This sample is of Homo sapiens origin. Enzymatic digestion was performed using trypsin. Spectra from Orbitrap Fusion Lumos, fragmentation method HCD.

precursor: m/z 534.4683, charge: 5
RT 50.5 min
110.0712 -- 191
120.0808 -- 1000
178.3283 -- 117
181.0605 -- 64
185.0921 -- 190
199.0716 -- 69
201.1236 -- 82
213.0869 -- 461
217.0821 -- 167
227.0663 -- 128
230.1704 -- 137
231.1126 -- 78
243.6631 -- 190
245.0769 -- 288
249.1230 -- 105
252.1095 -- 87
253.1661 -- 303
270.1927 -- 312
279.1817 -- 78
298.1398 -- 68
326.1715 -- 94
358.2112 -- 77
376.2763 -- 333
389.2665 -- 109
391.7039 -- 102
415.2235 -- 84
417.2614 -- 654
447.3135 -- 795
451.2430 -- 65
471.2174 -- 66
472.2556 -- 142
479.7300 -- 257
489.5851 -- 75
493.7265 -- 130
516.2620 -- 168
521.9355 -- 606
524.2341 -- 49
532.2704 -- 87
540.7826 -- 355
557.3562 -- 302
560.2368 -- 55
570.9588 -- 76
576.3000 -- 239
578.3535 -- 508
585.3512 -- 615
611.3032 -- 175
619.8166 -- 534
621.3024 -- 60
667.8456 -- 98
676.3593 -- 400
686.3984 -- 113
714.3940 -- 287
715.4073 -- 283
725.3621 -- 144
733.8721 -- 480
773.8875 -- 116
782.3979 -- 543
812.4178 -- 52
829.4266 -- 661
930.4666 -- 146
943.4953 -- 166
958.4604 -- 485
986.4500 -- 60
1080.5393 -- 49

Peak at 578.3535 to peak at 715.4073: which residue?
A difference of 137.0538 is observed; it matches histidine (H), residue mass 137.0589.

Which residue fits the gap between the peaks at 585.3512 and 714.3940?
gap=129.0428; residue=glutamate (E); residue mass=129.0426

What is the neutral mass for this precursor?
2667.305 Da [(m/z − 1.00728) × 5].

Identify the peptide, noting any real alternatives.
1. LRFPAEDEFPDLSAHNNHMAK[+229.1629] (secure)

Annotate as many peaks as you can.
- 120.08: immonium F
- 447.31: y2
- 829.43: b7
- 417.26: b3
- 585.35: b5
- 521.94: y12+++
- 782.40: y12++
- 619.82: y9++
- 578.35: y3
- 958.46: b8
- 733.87: y11++
- 213.09: internal PD
- 676.36: y10++
- 540.78: y7++
- 376.28: y1
- 270.19: b2
- 253.17: b2-NH3
- 557.36: a5
- 245.08: internal ED
- 714.39: b6
- 715.41: y4
- 576.30: y8++
- 110.07: immonium H
- 185.09: internal PD-CO
- 611.30: y9-NH3++
- 217.08: internal ED-CO
- 943.50: y6
- 930.47: a8
- 725.36: y11-NH3++
- 472.26: y6++
- 230.17: tag ion
- 227.07: internal ED-H2O
- 773.89: y12-NH3++
- 686.40: a6
- 389.27: a3
- 667.85: y10-NH3++
- 326.17: internal PDL
- 252.11: internal HN
- 532.27: y7-NH3++
- 201.12: internal LS
- 358.21: y4++
- 570.96: y13+++
- 489.59: y11+++
- 298.14: internal PAE
- 471.22: b8-NH3++
- 451.24: y10+++
- 621.30: internal PDLSAH